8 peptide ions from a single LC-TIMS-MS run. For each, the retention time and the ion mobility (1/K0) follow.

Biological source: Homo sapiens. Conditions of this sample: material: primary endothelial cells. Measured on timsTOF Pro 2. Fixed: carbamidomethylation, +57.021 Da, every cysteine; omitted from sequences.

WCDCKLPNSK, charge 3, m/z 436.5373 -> 1/K0 0.739, RT 11.7 min
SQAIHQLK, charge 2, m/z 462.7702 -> 1/K0 0.824, RT 7.2 min
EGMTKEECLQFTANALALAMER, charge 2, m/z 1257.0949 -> 1/K0 1.310, RT 54.6 min
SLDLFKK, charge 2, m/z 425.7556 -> 1/K0 0.769, RT 21.6 min
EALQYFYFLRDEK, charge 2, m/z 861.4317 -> 1/K0 1.119, RT 48.2 min
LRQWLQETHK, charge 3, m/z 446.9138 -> 1/K0 0.724, RT 12.2 min
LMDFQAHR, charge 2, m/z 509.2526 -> 1/K0 0.848, RT 15.2 min
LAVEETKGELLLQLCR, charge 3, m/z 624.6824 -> 1/K0 0.900, RT 42.6 min